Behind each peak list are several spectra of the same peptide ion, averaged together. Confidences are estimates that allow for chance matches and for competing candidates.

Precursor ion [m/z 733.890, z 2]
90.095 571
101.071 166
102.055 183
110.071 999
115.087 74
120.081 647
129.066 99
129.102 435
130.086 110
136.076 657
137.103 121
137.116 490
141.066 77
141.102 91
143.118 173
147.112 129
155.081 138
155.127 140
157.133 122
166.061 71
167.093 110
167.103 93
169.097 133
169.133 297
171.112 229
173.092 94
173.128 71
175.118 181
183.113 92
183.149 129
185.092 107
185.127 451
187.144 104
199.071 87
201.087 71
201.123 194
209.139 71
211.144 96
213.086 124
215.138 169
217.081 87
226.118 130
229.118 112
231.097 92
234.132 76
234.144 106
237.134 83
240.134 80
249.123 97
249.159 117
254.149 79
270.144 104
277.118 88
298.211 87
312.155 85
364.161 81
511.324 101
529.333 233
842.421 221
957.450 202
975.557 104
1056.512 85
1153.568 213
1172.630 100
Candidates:
  ITVPVDATEEQVR(+10) | 0.90
Modifications: a heavy SILAC label on R13
Molecular formula: C56[13C]6H105N13[15N]4O23
Matched intensity: 16%
Order not fixed by the main ion series: I1-T2, A7-V12
Identified fragments:
  101.07 Imm-Q
  102.06 Imm-E
  185.13 y1
  187.14 a2
  215.14 b2
  842.42 y7
  957.45 y8
  1056.51 y9
  1153.57 y10

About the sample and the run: The specimen is from Escherichia coli. Peptides were fragmented with HCD.